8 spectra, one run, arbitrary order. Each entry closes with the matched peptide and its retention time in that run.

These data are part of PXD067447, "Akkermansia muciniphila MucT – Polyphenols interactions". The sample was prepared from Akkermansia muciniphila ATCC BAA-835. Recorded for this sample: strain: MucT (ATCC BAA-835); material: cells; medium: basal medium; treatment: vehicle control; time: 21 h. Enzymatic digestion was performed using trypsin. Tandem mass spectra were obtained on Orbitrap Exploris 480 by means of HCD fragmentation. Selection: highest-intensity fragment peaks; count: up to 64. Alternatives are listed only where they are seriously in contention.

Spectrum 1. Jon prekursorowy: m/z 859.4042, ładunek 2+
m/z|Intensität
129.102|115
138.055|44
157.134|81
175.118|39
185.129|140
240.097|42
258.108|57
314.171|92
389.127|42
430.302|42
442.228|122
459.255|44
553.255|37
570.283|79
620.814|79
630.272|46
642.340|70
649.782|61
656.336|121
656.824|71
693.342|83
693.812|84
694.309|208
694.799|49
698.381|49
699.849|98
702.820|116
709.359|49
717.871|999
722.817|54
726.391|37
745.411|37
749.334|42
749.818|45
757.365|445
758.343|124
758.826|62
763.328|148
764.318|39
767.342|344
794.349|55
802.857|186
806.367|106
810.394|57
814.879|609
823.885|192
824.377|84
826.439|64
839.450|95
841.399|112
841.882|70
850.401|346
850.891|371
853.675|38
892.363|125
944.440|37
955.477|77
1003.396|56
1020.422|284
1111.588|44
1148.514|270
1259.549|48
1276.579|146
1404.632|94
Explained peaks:
y(7): 763.328
y(8): 892.363
y(9): 1020.422
y(10): 1148.514
y(11): 1276.579
y(12): 1404.632
y(12)²⁺: 702.820
y(13)²⁺: 767.342
y(14)²⁺: 802.857
b(2): 185.129
b(3): 314.171
b(4): 442.228
b(5): 570.283
b(6): 698.381
b(7): 826.439
b(8): 955.477
b(9): 1111.588
b(10)²⁺: 620.814
b(11)²⁺: 656.336
b(12)²⁺: 699.849
b(13)²⁺: 757.365
b(14)²⁺: 814.879
y(4)-H2O: 389.127
y(9)-NH3: 1003.396
y(11)-NH3: 1259.549
y(11)-NH3²⁺: 630.272
y(12)-H2O²⁺: 693.812
y(12)-NH3²⁺: 694.309
y(13)-H2O²⁺: 758.343
y(13)-NH3²⁺: 758.826
y(14)-NH3²⁺: 794.349
b(5)-NH3: 553.255
b(14)-NH3²⁺: 806.367
a(2): 157.134
precursor-H2O²⁺: 850.401
precursor-NH3²⁺: 850.891
internal EQ-H2O: 240.097
internal EQ: 258.108
Rank 1: LAEQQKQEREASDDA, confident, 99%
RT: 8.0 min

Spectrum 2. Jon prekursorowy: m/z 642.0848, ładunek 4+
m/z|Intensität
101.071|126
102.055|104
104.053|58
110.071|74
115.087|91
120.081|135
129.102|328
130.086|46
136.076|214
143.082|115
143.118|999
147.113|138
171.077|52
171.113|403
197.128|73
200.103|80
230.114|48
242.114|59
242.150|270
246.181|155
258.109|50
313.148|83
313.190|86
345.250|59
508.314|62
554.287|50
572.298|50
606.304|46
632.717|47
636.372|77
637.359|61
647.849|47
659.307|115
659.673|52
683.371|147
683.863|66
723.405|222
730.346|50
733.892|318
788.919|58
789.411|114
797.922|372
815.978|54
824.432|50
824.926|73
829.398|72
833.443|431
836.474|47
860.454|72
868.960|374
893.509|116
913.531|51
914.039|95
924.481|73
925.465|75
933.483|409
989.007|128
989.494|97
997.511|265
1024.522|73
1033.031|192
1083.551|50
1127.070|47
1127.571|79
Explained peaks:
y(1): 147.113
y(2): 246.181
y(3): 345.250
y(4): 508.314
y(5): 636.372
y(6): 723.405
y(8): 893.509
y(11)²⁺: 647.849
y(12)²⁺: 683.371
y(13)²⁺: 733.892
y(14)²⁺: 797.922
y(15)²⁺: 833.443
y(16)²⁺: 868.960
y(17)²⁺: 933.483
y(18)²⁺: 997.511
y(19)²⁺: 1033.031
y(20)²⁺: 1083.551
y(21)²⁺: 1127.070
b(2): 171.113
b(3): 242.150
b(4): 313.190
b(7): 572.298
b(9): 829.398
y(1)-H2O: 129.102
y(1)-NH3: 130.086
y(14)-H2O²⁺: 788.919
y(14)-NH3²⁺: 789.411
y(15)-H2O²⁺: 824.432
y(15)-NH3²⁺: 824.926
y(16)-NH3²⁺: 860.454
y(17)-H2O²⁺: 924.481
y(18)-NH3²⁺: 989.007
y(19)-NH3²⁺: 1024.522
b(7)-H2O: 554.287
a(2): 143.118
internal AA-CO: 115.087
internal AA: 143.082
internal AQ: 200.103
internal QT: 230.114
internal QE: 258.109
immonium Q: 101.071
immonium E: 102.055
immonium M: 104.053
immonium Y: 136.076
y(21)²⁺ iso1: 1127.571
Rank 1: GIAASTAQEAAQTARNMGLSQYVVK, confident, 99%
RT: 36.0 min

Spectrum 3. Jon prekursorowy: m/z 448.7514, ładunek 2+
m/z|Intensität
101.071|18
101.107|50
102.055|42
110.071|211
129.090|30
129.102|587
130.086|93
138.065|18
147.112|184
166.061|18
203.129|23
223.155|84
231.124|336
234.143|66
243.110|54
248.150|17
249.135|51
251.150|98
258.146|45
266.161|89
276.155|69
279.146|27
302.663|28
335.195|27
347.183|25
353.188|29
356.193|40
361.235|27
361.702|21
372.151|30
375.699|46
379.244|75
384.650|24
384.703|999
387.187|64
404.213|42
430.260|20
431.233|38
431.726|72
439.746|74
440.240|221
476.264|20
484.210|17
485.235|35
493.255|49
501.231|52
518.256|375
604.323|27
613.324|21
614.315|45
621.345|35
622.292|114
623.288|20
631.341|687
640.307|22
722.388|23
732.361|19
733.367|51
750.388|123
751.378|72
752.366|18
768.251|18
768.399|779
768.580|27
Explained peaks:
y(1): 147.112
y(2): 276.155
y(3): 404.213
y(4): 518.256
y(5): 631.341
y(6): 768.399
y(6)²⁺: 384.703
b(2): 266.161
b(3): 379.244
b(5): 621.345
b(6): 750.388
b(6)²⁺: 375.699
y(1)-H2O: 129.102
y(1)-NH3: 130.086
y(2)-H2O: 258.146
y(3)-NH3: 387.187
y(4)-NH3: 501.231
y(5)-H2O: 613.324
y(5)-NH3: 614.315
y(6)-NH3: 751.378
b(2)-H2O: 248.150
b(2)-NH3: 249.135
b(3)-H2O: 361.235
b(4)-NH3: 476.264
b(5)-NH3: 604.323
b(5)-NH3²⁺: 302.663
b(6)-NH3: 733.367
a(1): 101.107
precursor-H2O²⁺: 439.746
precursor-NH3²⁺: 440.240
internal HI-CO: 223.155
internal NQ: 243.110
internal HI: 251.150
internal INQ: 356.193
internal NQE: 372.151
internal INQE: 485.235
immonium Q: 101.071
immonium E: 102.055
immonium H: 110.071
Rank 1: KHINQEK, confident, 99%
RT: 5.3 min

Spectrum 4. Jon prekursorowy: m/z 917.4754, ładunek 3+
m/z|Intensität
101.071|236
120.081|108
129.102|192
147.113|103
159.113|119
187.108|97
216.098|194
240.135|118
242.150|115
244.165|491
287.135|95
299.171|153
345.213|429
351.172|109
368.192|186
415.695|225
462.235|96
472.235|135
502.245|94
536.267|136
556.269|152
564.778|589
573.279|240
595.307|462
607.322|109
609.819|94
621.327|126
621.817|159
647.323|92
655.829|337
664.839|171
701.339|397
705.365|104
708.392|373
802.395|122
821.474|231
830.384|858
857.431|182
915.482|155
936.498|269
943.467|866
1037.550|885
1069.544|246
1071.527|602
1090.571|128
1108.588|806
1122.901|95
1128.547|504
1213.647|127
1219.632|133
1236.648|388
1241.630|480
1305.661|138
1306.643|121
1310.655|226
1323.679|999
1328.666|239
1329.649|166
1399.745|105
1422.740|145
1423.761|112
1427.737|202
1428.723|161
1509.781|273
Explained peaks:
y(1): 147.113
y(2): 244.165
y(3): 345.213
y(5): 595.307
y(6): 708.392
y(7): 821.474
y(8): 936.498
y(9): 1037.550
y(10): 1108.588
y(11): 1236.648
y(12): 1323.679
y(13): 1422.740
y(14): 1509.781
b(4): 502.245
b(5): 573.279
b(6): 701.339
b(6)²⁺: 351.172
b(7): 830.384
b(7)²⁺: 415.695
b(8): 943.467
b(8)²⁺: 472.235
b(9): 1071.527
b(9)²⁺: 536.267
b(10): 1128.547
b(10)²⁺: 564.778
b(11): 1241.630
b(11)²⁺: 621.327
b(12): 1328.666
b(12)²⁺: 664.839
b(13): 1427.737
b(16)²⁺: 857.431
y(1)-H2O: 129.102
y(10)-H2O: 1090.571
y(11)-NH3: 1219.632
y(11)-H2O²⁺: 609.819
y(12)-H2O: 1305.661
y(12)-NH3: 1306.643
b(10)-NH3²⁺: 556.269
b(12)-H2O: 1310.655
b(12)-H2O²⁺: 655.829
b(13)-H2O²⁺: 705.365
b(20)-H2O²⁺: 1069.544
a(13): 1399.745
internal SV-CO: 159.113
internal SV: 187.108
internal SQ: 216.098
internal IQ: 242.150
internal SQA: 287.135
internal VAQ: 299.171
immonium Q: 101.071
Rank 1: MRDVAQEIQGLSVSQATDILSYTPK, confident, 99%
RT: 42.8 min

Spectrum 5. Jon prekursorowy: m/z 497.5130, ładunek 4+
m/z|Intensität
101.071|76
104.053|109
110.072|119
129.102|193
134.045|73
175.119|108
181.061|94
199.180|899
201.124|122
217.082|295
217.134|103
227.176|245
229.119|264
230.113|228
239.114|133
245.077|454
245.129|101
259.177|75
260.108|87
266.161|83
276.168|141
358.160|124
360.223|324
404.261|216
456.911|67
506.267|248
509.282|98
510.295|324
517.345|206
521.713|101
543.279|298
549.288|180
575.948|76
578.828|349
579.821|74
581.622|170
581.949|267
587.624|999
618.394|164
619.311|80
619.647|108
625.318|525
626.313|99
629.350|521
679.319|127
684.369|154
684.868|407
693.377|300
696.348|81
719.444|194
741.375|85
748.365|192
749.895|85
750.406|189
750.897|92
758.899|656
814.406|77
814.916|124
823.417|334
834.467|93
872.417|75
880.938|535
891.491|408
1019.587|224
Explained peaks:
y(1): 175.119
y(2): 276.168
y(3): 404.261
y(4): 517.345
y(4)²⁺: 259.177
y(5): 618.394
y(6): 719.444
y(6)²⁺: 360.223
y(7): 834.467
y(8): 891.491
y(9): 1019.587
y(9)²⁺: 510.295
y(10)²⁺: 578.828
y(11)²⁺: 629.350
y(12)²⁺: 693.377
y(13)²⁺: 758.899
y(13)³⁺: 506.267
y(14)²⁺: 823.417
y(14)³⁺: 549.288
y(15)²⁺: 880.938
y(15)³⁺: 587.624
y(16)³⁺: 625.318
b(2): 227.176
y(12)-H2O²⁺: 684.369
y(12)-NH3²⁺: 684.868
y(13)-H2O²⁺: 749.895
y(14)-H2O²⁺: 814.406
y(14)-NH3²⁺: 814.916
y(15)-NH3²⁺: 872.417
a(2): 199.180
internal LD-CO: 201.124
internal DT: 217.082
internal LD: 229.119
internal QT: 230.113
internal TH: 239.114
internal DE: 245.077
internal MQ: 260.108
internal HK: 266.161
internal LDE: 358.160
immonium Q: 101.071
immonium M: 104.053
immonium H: 110.072
Rank 1: ILDEMQTHKGDTTLKTR, confident, 99%
RT: 13.5 min

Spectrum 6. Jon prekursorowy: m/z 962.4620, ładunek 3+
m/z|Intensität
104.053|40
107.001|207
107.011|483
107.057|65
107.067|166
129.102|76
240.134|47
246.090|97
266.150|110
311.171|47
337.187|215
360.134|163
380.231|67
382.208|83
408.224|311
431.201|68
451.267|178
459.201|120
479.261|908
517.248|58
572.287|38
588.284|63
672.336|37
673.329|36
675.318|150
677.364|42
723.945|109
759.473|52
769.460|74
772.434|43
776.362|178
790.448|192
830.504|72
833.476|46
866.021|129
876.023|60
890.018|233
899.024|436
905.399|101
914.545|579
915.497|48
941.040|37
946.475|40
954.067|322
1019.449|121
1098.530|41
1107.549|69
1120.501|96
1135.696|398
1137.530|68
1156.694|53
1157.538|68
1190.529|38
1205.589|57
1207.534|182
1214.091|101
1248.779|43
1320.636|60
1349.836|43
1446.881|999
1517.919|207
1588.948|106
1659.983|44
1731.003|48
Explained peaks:
y(4): 517.248
y(5): 588.284
y(6): 675.318
y(7): 776.362
y(8): 905.399
y(9): 1019.449
y(10): 1120.501
y(11): 1207.534
y(22)²⁺: 1157.538
y(23)²⁺: 1214.091
b(2): 246.090
b(3): 360.134
b(4): 459.201
b(5): 572.287
b(6): 673.329
y(23)-NH3²⁺: 1205.589
immonium M: 104.053
Rank 1: MNNVLTGSLKDFSGTLSTNETSANNNR, confident, 99%
RT: 33.5 min

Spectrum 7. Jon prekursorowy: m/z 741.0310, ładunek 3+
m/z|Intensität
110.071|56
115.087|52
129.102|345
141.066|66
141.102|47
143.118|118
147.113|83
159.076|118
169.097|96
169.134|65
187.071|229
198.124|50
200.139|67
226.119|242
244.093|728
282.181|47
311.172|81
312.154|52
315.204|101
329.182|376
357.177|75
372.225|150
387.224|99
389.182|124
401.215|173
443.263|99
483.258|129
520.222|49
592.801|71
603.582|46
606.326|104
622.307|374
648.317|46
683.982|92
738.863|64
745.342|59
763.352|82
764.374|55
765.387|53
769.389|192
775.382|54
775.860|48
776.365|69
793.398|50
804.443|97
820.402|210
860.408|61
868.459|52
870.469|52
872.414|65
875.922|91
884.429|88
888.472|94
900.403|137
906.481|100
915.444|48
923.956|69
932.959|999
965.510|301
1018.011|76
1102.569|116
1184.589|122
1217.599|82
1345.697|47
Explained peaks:
y(1): 147.113
y(3): 315.204
y(4): 372.225
y(5): 443.263
y(6): 606.326
y(7): 769.389
y(8): 868.459
y(9): 965.510
y(9)²⁺: 483.258
y(10): 1102.569
y(11): 1217.599
y(12): 1345.697
y(13)²⁺: 738.863
y(14)²⁺: 820.402
y(15)²⁺: 884.429
y(16)²⁺: 932.959
y(18)²⁺: 1018.011
b(2): 187.071
b(3): 244.093
b(4): 357.177
y(1)-H2O: 129.102
y(2)-H2O: 200.139
y(15)-NH3²⁺: 875.922
y(16)-H2O²⁺: 923.956
a(2): 159.076
a(4): 329.182
internal PA-CO: 141.102
internal PA: 169.097
internal PQ-CO: 198.124
internal PQ: 226.119
internal PQY: 389.182
internal PQYM: 520.222
internal PQYMK: 648.317
immonium H: 110.071
Rank 1: GEGLPQYMKDHPVYYAGPAK, confident, 99%
RT: 26.1 min

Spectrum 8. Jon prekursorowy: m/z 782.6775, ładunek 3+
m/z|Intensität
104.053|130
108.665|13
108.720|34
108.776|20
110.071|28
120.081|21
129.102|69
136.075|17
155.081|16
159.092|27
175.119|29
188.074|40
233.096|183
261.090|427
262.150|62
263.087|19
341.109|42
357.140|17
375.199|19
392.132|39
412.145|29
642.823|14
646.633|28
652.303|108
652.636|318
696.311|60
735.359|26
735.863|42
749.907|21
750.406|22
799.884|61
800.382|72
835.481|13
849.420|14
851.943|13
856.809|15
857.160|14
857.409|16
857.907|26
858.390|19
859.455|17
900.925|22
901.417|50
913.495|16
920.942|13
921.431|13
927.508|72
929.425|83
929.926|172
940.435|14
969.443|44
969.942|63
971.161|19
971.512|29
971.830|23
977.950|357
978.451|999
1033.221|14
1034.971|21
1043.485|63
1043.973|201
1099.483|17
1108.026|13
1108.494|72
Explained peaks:
y(1): 175.119
y(2): 262.150
y(7): 849.420
y(11)²⁺: 735.359
y(12)²⁺: 799.884
y(13)²⁺: 857.409
y(14)²⁺: 900.925
y(15)²⁺: 929.425
y(16)²⁺: 977.950
y(16)³⁺: 652.303
y(17)²⁺: 1043.485
b(2): 261.090
b(3): 392.132
y(16)-NH3²⁺: 969.443
y(17)-NH3²⁺: 1034.971
y(18)-NH3²⁺: 1099.483
a(2): 233.096
internal PGSD: 357.140
immonium M: 104.053
immonium F: 120.081
immonium W: 159.092
y(11)²⁺ iso1: 735.863
y(12)²⁺ iso1: 800.382
y(13)²⁺ iso1: 857.907
y(15)²⁺ iso1: 929.926
y(16)-NH3²⁺ iso1: 969.942
Rank 1: MEMPGSDEWFMRQAMKESR, confident, 99%
RT: 32.8 min